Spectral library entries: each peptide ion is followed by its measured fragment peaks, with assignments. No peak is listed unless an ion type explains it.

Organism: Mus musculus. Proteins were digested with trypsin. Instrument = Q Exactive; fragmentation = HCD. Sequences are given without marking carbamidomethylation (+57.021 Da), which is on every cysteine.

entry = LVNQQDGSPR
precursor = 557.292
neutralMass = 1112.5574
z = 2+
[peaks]
(901.41 33) [y8+]
(787.37 20) [y7+]
(659.31 19) [y6+]
(531.25 10) [y5+]
(451.21 17) [y8++]
(416.23 22) [y4+]
(272.17 34) [y2+]
(255.15 32) [y2-NH3+]
(213.16 26) [b2+]
(185.17 62) [a2+]
(175.12 58) [y1+]
(158.09 12) [y1-NH3+]
(112.09 12) [immonium R-NH3]
(101.07 16) [immonium Q]
(88.04 13) [immonium D]
(87.06 10) [immonium N]
(86.10 100) [immonium L/I]
(84.04 15) [immonium Q-NH3]
//
Posterior probability: 0.99

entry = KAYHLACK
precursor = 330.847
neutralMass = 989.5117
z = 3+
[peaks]
(628.33 3) [y5+]
(491.27 5) [y4+]
(483.23 4) [b4-NH3+]
(431.72 5) [y7++]
(396.20 2) [y6++]
(378.18 9) [y3+]
(372.17 4) [AYH internal]
(325.17 7) [prec-NH3+++]
(314.67 10) [y5++]
(307.14 7) [y2+]
(242.12 2) [b4-NH3++]
(183.11 6) [b2-NH3+]
(147.11 23) [y1+]
(136.08 9) [immonium Y]
(133.04 5) [immonium C(cam)]
(130.09 14) [y1-NH3+]
(129.10 33) [y1-H2O+]
(110.07 30) [immonium H]
(101.11 3) [a1+]
(86.10 72) [immonium L/I]
(84.08 100) [immonium K-NH3]
(74.06 7) [y1++]
//
Posterior probability: 0.99

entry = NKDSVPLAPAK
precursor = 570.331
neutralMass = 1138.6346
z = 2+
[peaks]
(897.50 40) [y9+]
(825.44 7) [b8+]
(782.48 17) [y8+]
(596.38 50) [y6+]
(561.82 19) [prec-NH3++]
(544.28 9) [b5+]
(526.26 6) [b5-H2O+]
(513.30 13) [y10++]
(386.24 11) [y4+]
(358.17 16) [b3+]
(341.14 8) [b3-NH3+]
(315.20 73) [y3+]
(282.18 10) [PLA internal]
(243.15 24) [b2+]
(226.12 38) [b2-NH3+]
(218.15 11) [y2+]
(147.11 50) [y1+]
(130.09 20) [y1-NH3+]
(129.10 100) [y1-H2O+]
(87.06 9) [a1+]
(86.10 50) [immonium L/I]
(84.08 45) [immonium K-NH3]
//
Posterior probability: 0.99